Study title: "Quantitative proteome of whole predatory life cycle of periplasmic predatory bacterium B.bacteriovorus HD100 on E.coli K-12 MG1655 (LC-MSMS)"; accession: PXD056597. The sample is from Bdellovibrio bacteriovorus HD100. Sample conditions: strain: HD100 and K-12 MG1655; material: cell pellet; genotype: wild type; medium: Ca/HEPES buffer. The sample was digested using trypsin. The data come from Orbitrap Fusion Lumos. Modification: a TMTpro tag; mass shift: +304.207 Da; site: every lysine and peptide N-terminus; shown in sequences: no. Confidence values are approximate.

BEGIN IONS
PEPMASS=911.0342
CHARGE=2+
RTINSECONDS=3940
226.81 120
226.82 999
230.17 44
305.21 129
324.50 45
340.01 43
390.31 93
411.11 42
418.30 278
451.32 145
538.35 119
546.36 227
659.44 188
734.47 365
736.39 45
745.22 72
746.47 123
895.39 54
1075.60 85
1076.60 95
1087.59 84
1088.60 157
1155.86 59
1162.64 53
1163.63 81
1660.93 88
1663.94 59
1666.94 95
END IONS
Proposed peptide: IQISPEDPVSK
Reliability: 0.99
Modifications: only the fixed ones
Molecular formula: C69[13C]14H139N15[15N]4O25
Bond coverage: 7 of 10
Precursor neutral mass: 1820.054 Da
Residues whose order the peaks leave open: P5-D7, P8-V9
Marked peaks: [(305.21, "cleaved tag"), (390.31, "a1"), (418.30, "b1"), (451.32, "y1"), (538.35, "y2"), (546.36, "b2"), (659.44, "b3"), (734.47, "y4"), (746.47, "b4"), (1075.60, "y7"), (1076.60, "y7 M+1"), (1087.59, "b7")]